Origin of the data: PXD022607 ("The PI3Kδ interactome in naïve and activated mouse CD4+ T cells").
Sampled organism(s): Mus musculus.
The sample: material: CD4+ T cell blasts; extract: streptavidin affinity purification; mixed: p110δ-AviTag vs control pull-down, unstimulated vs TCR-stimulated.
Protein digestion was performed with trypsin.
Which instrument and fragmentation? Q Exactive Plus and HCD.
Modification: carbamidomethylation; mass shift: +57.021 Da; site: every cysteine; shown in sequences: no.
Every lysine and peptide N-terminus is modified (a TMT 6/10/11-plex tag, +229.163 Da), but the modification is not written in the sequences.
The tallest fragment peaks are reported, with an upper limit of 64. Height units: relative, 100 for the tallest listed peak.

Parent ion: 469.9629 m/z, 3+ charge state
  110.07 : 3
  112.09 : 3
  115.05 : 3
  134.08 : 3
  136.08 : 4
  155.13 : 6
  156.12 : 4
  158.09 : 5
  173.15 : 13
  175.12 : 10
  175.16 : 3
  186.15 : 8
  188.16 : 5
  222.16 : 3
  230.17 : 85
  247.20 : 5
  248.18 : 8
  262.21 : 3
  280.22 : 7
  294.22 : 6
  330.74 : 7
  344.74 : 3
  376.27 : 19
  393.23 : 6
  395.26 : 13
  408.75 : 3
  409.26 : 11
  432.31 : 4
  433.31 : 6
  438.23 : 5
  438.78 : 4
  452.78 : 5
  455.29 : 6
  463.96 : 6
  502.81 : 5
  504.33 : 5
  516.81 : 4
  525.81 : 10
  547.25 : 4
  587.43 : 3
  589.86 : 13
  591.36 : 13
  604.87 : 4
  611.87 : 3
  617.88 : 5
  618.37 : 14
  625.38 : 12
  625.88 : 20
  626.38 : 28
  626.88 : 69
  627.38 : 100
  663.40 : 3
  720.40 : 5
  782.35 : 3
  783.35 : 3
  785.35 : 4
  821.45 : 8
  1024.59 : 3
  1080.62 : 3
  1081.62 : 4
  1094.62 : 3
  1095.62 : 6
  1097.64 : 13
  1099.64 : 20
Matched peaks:
y1 +K: 376.27
y4 +GSA: 591.36
y6 +ET: 821.45
b1 +K: 587.43
b1++: 294.22
b3++ +ET: 409.26
b6++ +GSA: 516.81
prec-H2O+++: 463.96
whole tag: 230.17
Candidate sequences: {"KETGSAK": "55%"}